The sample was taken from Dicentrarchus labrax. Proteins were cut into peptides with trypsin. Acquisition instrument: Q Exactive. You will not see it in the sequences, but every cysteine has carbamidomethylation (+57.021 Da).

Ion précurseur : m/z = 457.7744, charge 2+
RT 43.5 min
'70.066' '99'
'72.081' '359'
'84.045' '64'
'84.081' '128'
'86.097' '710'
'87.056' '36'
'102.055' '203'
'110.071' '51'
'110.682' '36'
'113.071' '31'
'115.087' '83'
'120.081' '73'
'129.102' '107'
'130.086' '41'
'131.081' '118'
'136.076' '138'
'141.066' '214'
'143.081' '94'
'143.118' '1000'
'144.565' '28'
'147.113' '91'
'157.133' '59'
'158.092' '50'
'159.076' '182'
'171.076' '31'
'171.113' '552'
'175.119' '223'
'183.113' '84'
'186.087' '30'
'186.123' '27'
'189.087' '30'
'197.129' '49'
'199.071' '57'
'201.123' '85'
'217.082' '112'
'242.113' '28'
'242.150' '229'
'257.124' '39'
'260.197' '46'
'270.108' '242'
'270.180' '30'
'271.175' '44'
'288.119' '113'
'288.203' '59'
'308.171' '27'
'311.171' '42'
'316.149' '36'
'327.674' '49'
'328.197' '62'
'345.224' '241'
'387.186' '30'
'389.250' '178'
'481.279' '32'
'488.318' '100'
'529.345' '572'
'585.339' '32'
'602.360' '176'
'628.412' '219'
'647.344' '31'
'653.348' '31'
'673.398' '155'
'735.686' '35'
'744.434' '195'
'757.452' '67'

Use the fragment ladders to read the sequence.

Charge 2+ and m/z 457.7744 put the neutral mass of the precursor at 913.534 Da.

y-ion series, C-terminus onward, starting at 19.018 (water plus a proton):
y1 175.119: +156.101 = R
y2 288.203: +113.084 = L/I
y3 389.250: +101.047 = T
y4 488.318: +99.068 = V
y5 602.360: +114.042 = N
y6 673.398: +71.038 = A
y7 744.434: +71.036 = A
Gap between the last y ion and the whole peptide (MH+): 170.11 = possibly A + V, or G + L/I (order not shown)

b ladder as read from the N-terminus, with a proton (1.007) as the base:
b2 171.113: +170.106 = possibly A + V, or G + L/I (order not shown)
b3 242.150: +71.037 = A

Sequence with mass gaps: <170.106>AANVTLR. Each L may be isoleucine.

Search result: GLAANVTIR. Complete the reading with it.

170.106: GL, 170.106 by calculation
Total: 913.535 Da calculated, 913.534 Da from the precursor.

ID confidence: firm, 99%
Interpreted peaks: 72.081 imm. V, 86.097 imm. L/I, 87.056 imm. N, 115.087 int. AA-CO, 143.081 int. AA, 143.118 a2+, 158.092 y1-NH3+, 171.113 b2+, 175.119 y1+, 183.113 int. VT-H2O, 186.087 int. AN, 201.123 int. VT, 242.150 b3+, 257.124 int. AAN, 271.175 y2-NH3+, 288.203 y2+, 328.197 y6-H2O++, 389.250 y3+, 488.318 y4+, 585.339 y5-NH3+, 602.360 y5+, 673.398 y6+, 744.434 y7+
Probably co-isolated: ASEVAIGIR/2 at m/z 458.27, with 159.076 b2+, 288.119 b3+, 345.224 y3+, 387.186 b4+, 529.345 y5+, 628.412 y6+, 757.452 y7+